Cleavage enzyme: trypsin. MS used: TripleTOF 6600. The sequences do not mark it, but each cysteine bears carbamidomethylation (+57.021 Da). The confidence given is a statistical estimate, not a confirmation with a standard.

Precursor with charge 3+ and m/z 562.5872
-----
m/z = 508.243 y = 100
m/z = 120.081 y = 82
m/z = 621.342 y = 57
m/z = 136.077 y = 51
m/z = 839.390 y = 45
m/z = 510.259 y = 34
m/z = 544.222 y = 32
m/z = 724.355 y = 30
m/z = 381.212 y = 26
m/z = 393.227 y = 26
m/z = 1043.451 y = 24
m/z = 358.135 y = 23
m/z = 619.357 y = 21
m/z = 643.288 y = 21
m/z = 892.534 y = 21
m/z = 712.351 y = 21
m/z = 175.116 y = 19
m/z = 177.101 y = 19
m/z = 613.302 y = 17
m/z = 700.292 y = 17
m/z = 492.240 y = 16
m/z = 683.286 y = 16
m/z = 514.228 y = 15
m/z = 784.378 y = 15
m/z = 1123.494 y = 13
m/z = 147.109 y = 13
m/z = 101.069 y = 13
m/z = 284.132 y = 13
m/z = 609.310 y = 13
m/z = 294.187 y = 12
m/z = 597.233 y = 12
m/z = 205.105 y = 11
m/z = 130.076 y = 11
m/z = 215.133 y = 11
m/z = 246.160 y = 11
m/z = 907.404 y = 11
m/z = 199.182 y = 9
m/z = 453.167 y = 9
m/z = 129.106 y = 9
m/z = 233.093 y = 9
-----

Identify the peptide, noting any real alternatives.
DNQWVGFDDVESFK [99%]

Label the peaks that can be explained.
Imm-F (120.081), y7 (839.390), y4 (510.259), b4 (544.222), y6 (724.355), y3 (381.212), y9 (1043.451), b3 (358.135), b5 (643.288), b6 (700.292), y4-H2O (492.240), b6-NH3 (683.286), y2 (294.187)

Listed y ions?
y2, y3, y4, y6, y7 and y9.